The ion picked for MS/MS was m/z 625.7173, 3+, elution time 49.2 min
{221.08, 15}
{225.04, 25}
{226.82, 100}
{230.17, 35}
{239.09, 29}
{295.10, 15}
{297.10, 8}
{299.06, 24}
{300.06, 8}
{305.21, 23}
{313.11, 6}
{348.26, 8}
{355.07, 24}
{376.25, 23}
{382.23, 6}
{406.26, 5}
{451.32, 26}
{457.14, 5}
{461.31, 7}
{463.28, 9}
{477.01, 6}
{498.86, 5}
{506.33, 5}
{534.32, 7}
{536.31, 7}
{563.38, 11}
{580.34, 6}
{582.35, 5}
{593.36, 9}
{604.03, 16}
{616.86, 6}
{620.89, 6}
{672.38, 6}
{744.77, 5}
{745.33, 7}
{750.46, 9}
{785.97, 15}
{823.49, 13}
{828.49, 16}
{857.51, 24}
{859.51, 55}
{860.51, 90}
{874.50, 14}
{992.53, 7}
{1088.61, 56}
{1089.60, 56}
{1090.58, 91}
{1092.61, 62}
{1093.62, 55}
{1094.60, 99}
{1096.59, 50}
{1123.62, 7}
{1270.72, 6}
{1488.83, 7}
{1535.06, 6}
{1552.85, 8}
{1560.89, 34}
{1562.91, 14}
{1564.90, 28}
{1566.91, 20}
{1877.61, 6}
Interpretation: [TMTpro]-ASATDQ[Deamidated]LK[TMTpro]K[TMTpro] (90%)
Matched intensity: 10%; Residues the ladder does not order: none
Fragment annotation: 305.21 [cleaved tag], 348.26 [a1], 376.25 [b1], 451.32 [y1], 463.28 [b2], 498.86 [y3++], 506.33 [a3], 534.32 [b3], 563.38 [y4++], 620.89 [y5++], 750.46 [y8++], 992.53 [b7]

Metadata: Protein digestion was performed with trypsin. MS used: Orbitrap Fusion Lumos.